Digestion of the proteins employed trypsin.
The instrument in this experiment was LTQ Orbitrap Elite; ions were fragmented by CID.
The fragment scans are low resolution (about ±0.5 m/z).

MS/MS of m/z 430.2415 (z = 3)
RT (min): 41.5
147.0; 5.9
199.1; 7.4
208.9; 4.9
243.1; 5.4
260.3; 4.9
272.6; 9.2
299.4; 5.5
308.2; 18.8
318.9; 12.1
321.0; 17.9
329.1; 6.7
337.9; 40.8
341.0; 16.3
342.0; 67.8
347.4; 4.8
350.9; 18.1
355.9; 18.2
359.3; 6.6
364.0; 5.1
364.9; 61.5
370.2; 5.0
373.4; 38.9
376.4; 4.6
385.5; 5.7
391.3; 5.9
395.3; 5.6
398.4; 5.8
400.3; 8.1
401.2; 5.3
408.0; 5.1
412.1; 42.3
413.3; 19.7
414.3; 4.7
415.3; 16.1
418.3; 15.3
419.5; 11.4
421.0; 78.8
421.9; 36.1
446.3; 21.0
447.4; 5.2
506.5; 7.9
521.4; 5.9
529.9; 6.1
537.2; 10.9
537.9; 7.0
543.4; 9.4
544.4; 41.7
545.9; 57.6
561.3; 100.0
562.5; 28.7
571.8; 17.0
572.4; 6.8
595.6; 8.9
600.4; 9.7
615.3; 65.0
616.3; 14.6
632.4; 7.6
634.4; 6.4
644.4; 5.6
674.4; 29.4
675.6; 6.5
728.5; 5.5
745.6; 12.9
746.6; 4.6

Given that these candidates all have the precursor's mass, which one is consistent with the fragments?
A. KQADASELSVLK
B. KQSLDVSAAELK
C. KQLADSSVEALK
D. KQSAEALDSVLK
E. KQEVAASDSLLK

Pick D, KQSAEALDSVLK. b and y ion matches: 6 for A, 6 for B, 5 for C, 18 for D and 6 for E.

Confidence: secure
Peak assignments:
| m/z | ion |
|---|---|
| 260.3 | y2 |
| 272.6 | b5^2 |
| 308.2 | b6^2 |
| 337.9 | y6^2 |
| 355.9 | b7-H2O^2 |
| 359.3 | y3 |
| 364.9 | b7^2 |
| 373.4 | y7^2 |
| 415.3 | b4 |
| 446.3 | y4 |
| 447.4 | y4+i |
| 543.4 | y5-H2O |
| 544.4 | b5 |
| 561.3 | y5 |
| 562.5 | y5+i |
| 571.8 | b11^2 or y11-H2O^2 |
| 615.3 | b6 |
| 616.3 | b6+i |
| 674.4 | y6 |
| 675.6 | y6+i |
| 728.5 | b7 |
| 745.6 | y7 |
| 746.6 | y7+i |